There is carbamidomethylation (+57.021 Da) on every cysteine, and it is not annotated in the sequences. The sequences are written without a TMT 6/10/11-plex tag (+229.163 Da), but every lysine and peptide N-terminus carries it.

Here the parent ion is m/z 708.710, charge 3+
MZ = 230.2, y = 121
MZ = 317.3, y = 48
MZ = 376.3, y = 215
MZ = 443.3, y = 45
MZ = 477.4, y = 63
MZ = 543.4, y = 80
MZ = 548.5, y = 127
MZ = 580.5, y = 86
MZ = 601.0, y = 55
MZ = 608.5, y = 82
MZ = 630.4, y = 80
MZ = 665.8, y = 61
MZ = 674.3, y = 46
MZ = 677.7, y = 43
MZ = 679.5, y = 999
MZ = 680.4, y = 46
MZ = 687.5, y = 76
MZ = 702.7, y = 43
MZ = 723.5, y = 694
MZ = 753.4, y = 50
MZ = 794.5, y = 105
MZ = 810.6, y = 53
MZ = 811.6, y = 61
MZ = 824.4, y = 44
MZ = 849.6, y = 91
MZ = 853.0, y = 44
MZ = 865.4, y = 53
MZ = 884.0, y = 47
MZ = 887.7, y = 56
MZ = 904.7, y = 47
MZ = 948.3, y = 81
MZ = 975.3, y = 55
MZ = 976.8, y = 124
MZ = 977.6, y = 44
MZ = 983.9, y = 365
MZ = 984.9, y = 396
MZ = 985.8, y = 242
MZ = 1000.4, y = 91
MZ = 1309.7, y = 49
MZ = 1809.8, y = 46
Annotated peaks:
| m/z | ion |
|---|---|
| 376.3 | y1 +K |
| 477.4 | y2 +T |
| 548.5 | y3 +A |
| 679.5 | y4 +M |
| 887.7 | y6 +AD(na) |
| 904.7 | y13²⁺ |
| 317.3 | b1 +S |
| 608.5 | b3 +QY |
| 849.6 | b5 +LQ |
| 723.5 | b10²⁺ |
| 824.4 | b12²⁺ +MA |
| 230.2 | y2-H2O²⁺ |
| 580.5 | a3 |
| 680.4 | y4 iso1 |
Likeliest peptide: SQYLQFQLADMATK with a sodium ion in place of a proton (+21.982 Da); the site is not settled
ID confidence: 0.90
Protein: Isobutyryl-CoA dehydrogenase, mitochondrial (Acad8, Q9D7B6)

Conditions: Organism(s): Mus musculus. Recorded for this sample: strain: Diversity Outbred; material: heart; mixed in run: 10 mice of ages 6, 12 and 18 months, both sexes. Proteolytic enzyme: trypsin. Setup: Orbitrap Fusion, CID. Fragments were measured at unit resolution, so match them within 0.5 m/z.